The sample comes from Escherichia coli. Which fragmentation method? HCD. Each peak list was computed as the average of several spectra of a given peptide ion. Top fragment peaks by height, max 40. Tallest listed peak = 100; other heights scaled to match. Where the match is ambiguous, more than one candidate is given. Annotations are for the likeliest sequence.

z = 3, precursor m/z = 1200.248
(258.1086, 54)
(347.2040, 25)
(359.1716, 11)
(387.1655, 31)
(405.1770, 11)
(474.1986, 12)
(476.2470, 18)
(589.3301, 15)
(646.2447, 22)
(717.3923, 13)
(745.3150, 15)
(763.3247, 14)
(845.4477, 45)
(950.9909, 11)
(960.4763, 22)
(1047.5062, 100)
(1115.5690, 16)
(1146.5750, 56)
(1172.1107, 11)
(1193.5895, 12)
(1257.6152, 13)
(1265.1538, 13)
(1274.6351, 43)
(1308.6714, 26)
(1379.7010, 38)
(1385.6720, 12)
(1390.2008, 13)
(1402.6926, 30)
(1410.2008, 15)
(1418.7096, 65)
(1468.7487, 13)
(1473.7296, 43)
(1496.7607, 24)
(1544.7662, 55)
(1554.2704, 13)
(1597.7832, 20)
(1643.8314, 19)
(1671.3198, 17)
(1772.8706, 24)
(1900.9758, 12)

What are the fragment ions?
347.2040 y3
476.2470 y4
589.3301 y5
717.3923 y6
845.4477 y7
960.4763 y8
1047.5062 y9
1146.5750 y10
1274.6351 y11
1402.6926 y12
1473.7296 y13
1544.7662 y14
1643.8314 y15
1772.8706 y16
1900.9758 y17
950.9909 y17^2
1115.5690 y20^2
1172.1107 y21^2
1265.1538 y22^2
1308.6714 y23^2
1390.2008 y24^2
1418.7096 y25^2
1496.7607 y27^2
1554.2704 y28^2
1597.7832 y29^2
1671.3198 y30^2
258.1086 b2
405.1770 b3
763.3247 b7
1257.6152 y11-17
1385.6720 y12-17
1410.2008 y25-17^2
387.1655 b3-18
474.1986 b4-18
646.2447 b6-18
745.3150 b7-18

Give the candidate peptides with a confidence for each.
EQFSDGVGYSWIDTLKEVAAQQVSDQQLETAR
Match probability: 99%

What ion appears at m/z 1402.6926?
At m/z 1402.6926 the ion is y12, which denotes the last 12 residues (QQVSDQQLETAR), charge 1+.

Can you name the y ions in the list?
y3, y4, y5, y6, y7, y8, y9, y10, y11, y12, y13, y14, y15, y16, y17, y20, y21, y22, y23, y24, y25, y27, y28, y29 and y30.

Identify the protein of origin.
Asparagine synthetase B [glutamine-hydrolyzing] (asnB, P22106), residues 451 to 482.

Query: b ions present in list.
b2, b3 and b7.